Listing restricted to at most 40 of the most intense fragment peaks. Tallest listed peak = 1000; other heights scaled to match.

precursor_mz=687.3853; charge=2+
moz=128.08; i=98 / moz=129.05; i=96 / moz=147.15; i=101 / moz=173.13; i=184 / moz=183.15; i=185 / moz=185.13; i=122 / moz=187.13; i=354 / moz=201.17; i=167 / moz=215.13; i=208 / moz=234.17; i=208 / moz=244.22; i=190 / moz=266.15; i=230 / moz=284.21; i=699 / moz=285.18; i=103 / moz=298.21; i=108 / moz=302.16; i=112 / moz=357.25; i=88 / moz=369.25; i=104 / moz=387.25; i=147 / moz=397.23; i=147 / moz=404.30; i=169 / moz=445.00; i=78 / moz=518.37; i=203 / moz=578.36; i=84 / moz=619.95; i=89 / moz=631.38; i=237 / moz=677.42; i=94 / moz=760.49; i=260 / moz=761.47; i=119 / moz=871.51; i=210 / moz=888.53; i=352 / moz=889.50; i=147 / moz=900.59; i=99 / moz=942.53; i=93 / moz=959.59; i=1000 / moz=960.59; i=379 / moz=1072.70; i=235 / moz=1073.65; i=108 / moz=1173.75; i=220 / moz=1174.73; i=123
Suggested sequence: VTTIAQEINGLSK
Confidence: very strong
Alternative assignments: none
PTMs: none; Monoisotopic mass: 1372.7562 Da; From protein: Methyl-accepting chemotaxis sensory transducer (Ccel_3226, B8I0W0); Protein positions: 498-510; Protein's organism: Ruminiclostridium cellulolyticum; Measured neutral mass: 1372.756 Da; Residues whose order the peaks leave open: V1-T2, G10-L11
Assignments:
- 147.15: y1
- 173.13: a2
- 183.15: b2-H2O
- 201.17: b2
- 234.17: y2
- 284.21: b3-H2O
- 302.16: b3
- 387.25: y4-NH3 or a4
- 397.23: b4-H2O
- 404.30: y4
- 445.00: y8++
- 518.37: y5
- 578.36: y11-H2O++
- 631.38: y6
- 760.49: y7
- 761.47: y7 M+1
- 871.51: y8-NH3
- 888.53: y8
- 889.50: y8 M+1
- 942.53: y9-NH3
- 959.59: y9
- 960.59: y9 M+1
- 1072.70: y10
- 1073.65: y10 M+1
- 1173.75: y11
- 1174.73: y11 M+1

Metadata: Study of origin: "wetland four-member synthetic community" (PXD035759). Sample conditions: organism: Ruminiclostridium cellulolyticum + Desulfovibrio vulgaris + Methanospirillum hungatei + Methanosaeta concilii; strain: H10 + Hildenborough + JF-1 + GP6; material: cells (quad-culture cell pellet); medium: modified VM medium with 10 g/L cellulose. Digestion was done with trypsin. Instrument: LTQ Orbitrap Elite (fragmentation by HCD). Fragment masses are of low resolution, good to about 0.5 m/z.